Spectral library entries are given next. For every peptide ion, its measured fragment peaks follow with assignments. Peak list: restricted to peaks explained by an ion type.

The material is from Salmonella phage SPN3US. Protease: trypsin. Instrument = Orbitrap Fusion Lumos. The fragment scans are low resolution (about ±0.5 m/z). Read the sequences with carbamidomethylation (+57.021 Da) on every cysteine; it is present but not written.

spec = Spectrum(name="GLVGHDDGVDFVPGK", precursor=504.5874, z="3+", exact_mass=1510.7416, ms2=[(110.20, 42, "H immonium"), (120.14, 172, "F immonium"), (129.17, 79, "y(1)-H2O"), (143.09, 404, "a(2)"), (147.14, 83, "y(1)"), (171.17, 105, "b(2)"), (204.20, 172, "y(2)"), (242.20, 28, "a(3)"), (283.25, 61, "y(3)-H2O"), (301.21, 1000, "y(3)"), (400.27, 114, "y(4)"), (464.35, 26, "b(5)"), (547.47, 78, "y(5)"), (579.33, 20, "b(6)"), (593.37, 27, "y(11)^2"), (621.79, 23, "y(12)^2"), (662.30, 145, "y(6)"), (671.38, 36, "y(13)^2"), (694.28, 29, "b(7)"), (751.36, 191, "b(8)"), (752.35, 49, "b(8) isotope"), (850.56, 25, "b(9)"), (965.58, 61, "b(10)")])
How sure: secure